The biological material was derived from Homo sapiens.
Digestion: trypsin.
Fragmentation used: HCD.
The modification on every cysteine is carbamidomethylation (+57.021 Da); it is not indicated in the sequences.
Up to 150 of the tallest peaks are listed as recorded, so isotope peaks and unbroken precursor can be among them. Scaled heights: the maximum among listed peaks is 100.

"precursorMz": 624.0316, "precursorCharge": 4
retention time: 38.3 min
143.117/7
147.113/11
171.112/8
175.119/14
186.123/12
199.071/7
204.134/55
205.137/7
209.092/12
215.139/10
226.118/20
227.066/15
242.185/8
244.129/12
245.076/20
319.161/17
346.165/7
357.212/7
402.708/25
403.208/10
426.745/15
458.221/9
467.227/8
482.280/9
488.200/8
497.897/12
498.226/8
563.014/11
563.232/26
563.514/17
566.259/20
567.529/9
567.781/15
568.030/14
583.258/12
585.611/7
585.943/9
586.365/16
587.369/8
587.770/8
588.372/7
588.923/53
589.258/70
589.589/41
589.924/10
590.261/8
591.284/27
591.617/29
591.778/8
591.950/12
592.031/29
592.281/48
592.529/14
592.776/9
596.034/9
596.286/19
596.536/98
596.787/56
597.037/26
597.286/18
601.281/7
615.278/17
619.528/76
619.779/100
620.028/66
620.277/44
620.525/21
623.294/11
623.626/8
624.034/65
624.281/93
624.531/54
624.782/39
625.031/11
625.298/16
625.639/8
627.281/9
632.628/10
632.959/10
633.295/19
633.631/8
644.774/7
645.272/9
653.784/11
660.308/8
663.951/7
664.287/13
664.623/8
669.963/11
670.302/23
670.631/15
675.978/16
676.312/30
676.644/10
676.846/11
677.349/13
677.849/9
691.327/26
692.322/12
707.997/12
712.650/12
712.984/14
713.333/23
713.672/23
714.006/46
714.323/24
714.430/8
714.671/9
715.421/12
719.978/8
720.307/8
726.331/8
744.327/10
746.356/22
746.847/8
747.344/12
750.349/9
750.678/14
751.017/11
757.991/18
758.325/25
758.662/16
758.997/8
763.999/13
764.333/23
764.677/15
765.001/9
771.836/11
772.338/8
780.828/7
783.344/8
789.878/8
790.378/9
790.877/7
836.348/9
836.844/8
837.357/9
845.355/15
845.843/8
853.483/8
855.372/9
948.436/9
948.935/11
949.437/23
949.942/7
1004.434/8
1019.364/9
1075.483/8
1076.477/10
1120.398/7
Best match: EDLKEEEEGKEEDEIKEDDGK
Reliability: near certain, 99%
Next best: none found
Mods: none
Elemental formula: C101H161N25O48
Theoretical neutral mass: 2492.0926 Da
Precursor error: +1.9 ppm
Intensity explained: 46%
Cleavages seen: 14 of 20
Species: Homo sapiens
Observed mass: 2492.097 Da
Marked peaks:
prec-NH3⁴⁺ 619.78
prec⁴⁺+i 624.28
prec-H2O⁴⁺ 619.53
y10²⁺ 589.26
prec-NH3⁴⁺+i 620.03
prec⁴⁺ 624.03
y2 204.13
prec⁴⁺+2i 624.53
prec-NH3⁴⁺+2i 620.28
prec⁴⁺+3i 624.78
y6 691.33
y5 563.23
y7²⁺ 402.71
b12-H2O²⁺ 714.32
b19³⁺+i 764.33
y17³⁺+i 670.30
y13²⁺ 746.36
prec-NH3⁴⁺+3i 620.53
b2 245.08
y3 319.16
y17³⁺+2i 670.63
b2-H2O 227.07
b14²⁺ 845.36
y18³⁺+i 712.98
y19³⁺+i 750.68
b19³⁺ 764.00
y2-H2O 186.12
y18³⁺ 712.65
y13³⁺ 497.90
y11²⁺ 653.78
y19⁴⁺ 563.01
y1 147.11
b13-H2O²⁺ 771.84
y19³⁺+2i 751.02
y17³⁺ 669.96
b6 744.33
y7²⁺+i 403.21
b7-H2O 855.37
b14-H2O²⁺ 836.35
y8-H2O²⁺ 458.22
y11-NH3²⁺ 645.27
y19³⁺ 750.35
b13-H2O²⁺+i 772.34
y8²⁺ 467.23
y13³⁺+i 498.23
b6-H2O 726.33
b14-H2O²⁺+i 836.84
y17²⁺ 1004.43
internal KEDD 488.20
y6²⁺ 346.17
b13²⁺ 780.83
internal DLK 357.21
y11-H2O²⁺ 644.77
y2+i 205.14